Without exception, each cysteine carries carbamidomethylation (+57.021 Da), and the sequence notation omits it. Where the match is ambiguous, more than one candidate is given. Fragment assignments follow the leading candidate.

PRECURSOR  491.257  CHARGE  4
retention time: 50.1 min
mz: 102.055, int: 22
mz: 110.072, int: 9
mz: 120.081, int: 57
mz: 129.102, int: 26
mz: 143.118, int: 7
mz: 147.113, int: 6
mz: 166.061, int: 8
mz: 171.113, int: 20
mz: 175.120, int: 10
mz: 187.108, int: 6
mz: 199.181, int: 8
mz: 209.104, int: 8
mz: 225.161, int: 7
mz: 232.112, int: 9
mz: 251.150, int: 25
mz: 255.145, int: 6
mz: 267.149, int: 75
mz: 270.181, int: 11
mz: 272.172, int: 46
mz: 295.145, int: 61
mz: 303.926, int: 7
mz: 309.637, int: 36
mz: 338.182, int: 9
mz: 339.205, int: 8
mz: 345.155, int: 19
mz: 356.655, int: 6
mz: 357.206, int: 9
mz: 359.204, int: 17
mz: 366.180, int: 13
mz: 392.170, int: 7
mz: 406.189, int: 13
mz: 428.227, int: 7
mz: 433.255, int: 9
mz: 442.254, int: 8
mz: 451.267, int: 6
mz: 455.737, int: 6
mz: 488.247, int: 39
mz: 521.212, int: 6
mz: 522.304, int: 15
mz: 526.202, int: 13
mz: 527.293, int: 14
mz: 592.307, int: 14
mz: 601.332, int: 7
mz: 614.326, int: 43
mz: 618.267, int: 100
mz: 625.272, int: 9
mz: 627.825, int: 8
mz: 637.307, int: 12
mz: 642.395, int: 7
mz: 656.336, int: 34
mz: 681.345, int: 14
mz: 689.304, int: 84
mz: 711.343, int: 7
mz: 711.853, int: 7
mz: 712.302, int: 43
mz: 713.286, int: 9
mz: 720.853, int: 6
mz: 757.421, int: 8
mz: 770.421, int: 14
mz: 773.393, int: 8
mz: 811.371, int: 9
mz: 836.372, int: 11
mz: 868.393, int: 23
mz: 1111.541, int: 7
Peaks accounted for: {"y2": 272.172, "y4": 488.247, "y12 2+": 656.336, "b2": 251.150, "imm E": 102.055, "b5": 522.304, "b13 2+": 681.345, "y10 2+": 592.307, "y1": 175.120, "b3": 338.182, "imm H": 110.072, "b4-H2O": 433.255, "y11 2+": 627.825, "y5": 601.332, "y13-H2O 2+": 711.853, "b4": 451.267, "y2-NH3": 255.145, "y13 2+": 720.853}
Proposed sequence: IHSLAEGAERPAEISEPR (prob. 0.99)
Theoretical neutral mass: 1960.9967 Da | Backbone bonds with an ion: 11 of 17 | Source protein: Large ribosomal subunit protein uL4m (Mrpl4, Q9DCU6) | Protein positions: 21-38 | Species: Mus musculus

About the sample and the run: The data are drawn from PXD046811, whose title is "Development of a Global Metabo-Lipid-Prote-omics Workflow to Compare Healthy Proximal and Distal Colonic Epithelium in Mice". Sample origin: Mus musculus. Conditions of this sample: genotype: wild type; health: healthy. Peptides were generated by digestion with trypsin. How were the spectra acquired? On Q Exactive HF-X, using HCD.